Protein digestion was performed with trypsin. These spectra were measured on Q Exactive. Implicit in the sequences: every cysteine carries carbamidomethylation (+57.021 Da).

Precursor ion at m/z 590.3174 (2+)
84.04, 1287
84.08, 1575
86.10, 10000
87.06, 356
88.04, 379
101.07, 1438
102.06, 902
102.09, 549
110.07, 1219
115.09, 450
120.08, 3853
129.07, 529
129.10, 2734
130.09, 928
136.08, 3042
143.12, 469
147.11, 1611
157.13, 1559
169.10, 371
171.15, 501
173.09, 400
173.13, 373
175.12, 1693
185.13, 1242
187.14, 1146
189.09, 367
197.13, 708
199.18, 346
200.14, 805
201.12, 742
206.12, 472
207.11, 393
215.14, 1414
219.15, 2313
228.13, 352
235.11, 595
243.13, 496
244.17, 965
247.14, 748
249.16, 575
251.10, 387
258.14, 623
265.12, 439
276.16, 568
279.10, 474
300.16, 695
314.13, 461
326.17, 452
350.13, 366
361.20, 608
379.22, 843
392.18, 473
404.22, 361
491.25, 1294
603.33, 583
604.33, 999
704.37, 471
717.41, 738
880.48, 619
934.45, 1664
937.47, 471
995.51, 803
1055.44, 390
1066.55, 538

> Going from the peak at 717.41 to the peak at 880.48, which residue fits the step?
They sit 163.07 apart, and that matches tyrosine (Y) (residue mass 163.06).

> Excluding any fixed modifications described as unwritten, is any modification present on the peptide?
No, there is none to report.

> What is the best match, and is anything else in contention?
  IADYLISQEK: 0.99

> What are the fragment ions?
86.10,immonium L/I
136.08,immonium Y
129.10,y1-H2O
147.11,y1
84.08,immonium K-NH3
157.13,a2
101.07,immonium Q
491.25,y4
84.04,immonium E-H2O
185.13,b2
604.33,y5
130.09,y1-NH3
102.06,immonium E
995.51,y8
717.41,y6
300.16,b3
258.14,y2-H2O
880.48,y7
276.16,y2
1066.55,y9
392.18,int(DYL)
88.04,immonium D
350.13,int(ADY)
404.22,y3

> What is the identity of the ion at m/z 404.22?
The m/z 404.22 peak is y3, meaning the last 3 residues (QEK), charge 1+.